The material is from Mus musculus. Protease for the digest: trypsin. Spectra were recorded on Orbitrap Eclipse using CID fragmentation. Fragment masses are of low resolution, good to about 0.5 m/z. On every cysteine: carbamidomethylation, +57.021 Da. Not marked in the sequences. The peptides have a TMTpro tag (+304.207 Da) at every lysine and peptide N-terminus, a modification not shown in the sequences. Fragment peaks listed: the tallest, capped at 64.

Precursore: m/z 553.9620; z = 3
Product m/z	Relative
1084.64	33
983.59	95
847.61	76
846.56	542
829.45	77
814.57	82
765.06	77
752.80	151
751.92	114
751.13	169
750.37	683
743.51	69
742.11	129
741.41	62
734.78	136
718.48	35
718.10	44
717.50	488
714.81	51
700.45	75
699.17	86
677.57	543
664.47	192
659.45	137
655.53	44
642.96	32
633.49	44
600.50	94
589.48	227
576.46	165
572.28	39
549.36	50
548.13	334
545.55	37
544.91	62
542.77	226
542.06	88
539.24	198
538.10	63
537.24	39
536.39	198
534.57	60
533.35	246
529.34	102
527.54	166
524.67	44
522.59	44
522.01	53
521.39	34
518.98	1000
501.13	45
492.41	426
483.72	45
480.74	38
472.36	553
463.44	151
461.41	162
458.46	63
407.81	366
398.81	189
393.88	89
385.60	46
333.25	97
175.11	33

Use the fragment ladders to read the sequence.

Precursor m/z 553.9620 at 3+ works out to 1658.864 Da neutral mass.

Starting from water plus a proton (19.018), the y series reads from the C-terminus:
y1 175.11: +156.09 = R
y3 333.25: +158.14 = a gap (could be A + S, or G + T, in either order)
y4 461.41: +128.16 = Q
y5 589.48: +128.07 = Q
y6 717.50: +128.02 = Q
y7 846.56: +129.06 = E
y8 983.59: +137.03 = H
y9 1084.64: +101.05 = T
From the last y ion to the whole peptide (MH+): 575.23 = a gap (could be D + R, after taking off the terminal +304.21, in either order)

The b series is read from the N-terminus and starts from a proton (1.007):
b2 463.44: +462.43 = a gap (could be A + S, or G + T, after taking off the terminal +304.21, in either order)
b3 576.46: +113.02 = L/I
b4 677.57: +101.11 = T
b5 814.57: +137.00 = H

Combined: (462.43 Da)LTHEQQQ(158.14 Da)R. These steps give only the mass of each gap. Each L may be isoleucine.

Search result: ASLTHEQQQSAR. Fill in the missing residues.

Gap 462.43 -> (+304.21)-AS (462.276)
Gap 158.14 -> SA (158.069)
Whole peptide: calculated 1658.866 Da, measured 1658.864.

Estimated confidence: 99%
Peak assignments: 175.11 y1; 333.25 y3; 407.81 b5^2; 461.41 y4; 463.44 b2; 472.36 b6^2; 492.41 y8^2; 527.54 b7-H2O^2; 536.39 b7^2; 542.77 y9^2; 548.13 precursor-H2O^3; 576.46 b3; 589.48 y5; 600.50 b8^2; 642.96 y11^2; 655.53 b9-H2O^2; 659.45 b4-H2O; 664.47 b9^2; 677.57 b4; 699.17 b10-H2O^2; 700.45 y6-NH3; 717.50 y6; 743.51 b11^2; 814.57 b5; 846.56 y7; 847.61 y7 13C; 983.59 y8; 1084.64 y9